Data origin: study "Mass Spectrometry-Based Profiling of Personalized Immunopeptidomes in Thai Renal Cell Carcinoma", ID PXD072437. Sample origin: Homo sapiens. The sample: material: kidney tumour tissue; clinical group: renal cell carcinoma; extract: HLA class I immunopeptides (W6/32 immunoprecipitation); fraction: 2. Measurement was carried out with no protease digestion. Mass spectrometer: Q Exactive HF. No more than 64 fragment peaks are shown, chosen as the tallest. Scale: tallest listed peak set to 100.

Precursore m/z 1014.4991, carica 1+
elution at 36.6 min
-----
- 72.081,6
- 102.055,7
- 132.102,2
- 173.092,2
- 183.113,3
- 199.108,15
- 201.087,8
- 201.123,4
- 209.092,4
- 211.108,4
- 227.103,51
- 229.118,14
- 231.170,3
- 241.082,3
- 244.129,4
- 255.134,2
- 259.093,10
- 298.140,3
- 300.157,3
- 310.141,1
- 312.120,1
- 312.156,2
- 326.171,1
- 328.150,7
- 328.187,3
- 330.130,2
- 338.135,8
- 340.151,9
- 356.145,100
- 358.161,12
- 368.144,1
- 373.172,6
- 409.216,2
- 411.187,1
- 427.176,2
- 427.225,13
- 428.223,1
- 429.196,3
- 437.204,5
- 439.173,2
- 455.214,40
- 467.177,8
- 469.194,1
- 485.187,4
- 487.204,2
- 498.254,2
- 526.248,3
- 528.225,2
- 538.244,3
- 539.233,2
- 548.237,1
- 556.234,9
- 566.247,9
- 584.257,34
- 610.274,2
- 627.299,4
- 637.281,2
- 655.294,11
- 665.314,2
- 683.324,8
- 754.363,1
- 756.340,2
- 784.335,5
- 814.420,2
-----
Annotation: 132.102 y1; 231.170 y2; 814.420 y7; 201.087 b2; 298.140 b3; 655.294 b6; 784.335 b7; 637.281 b6-18; 173.092 a2; 627.299 a6; 756.340 a7; 72.081 V immonium; 102.055 E immonium
Assignment: AEPEEVEVL, probable; or EEPVEEAVI, outside chance
Modifications: none | Mass error: +0.1 ppm | Share of listed intensity explained: 11% | Measured neutral mass: 1013.492 Da | Residues the ladder does not order: A1-E2, E4-V6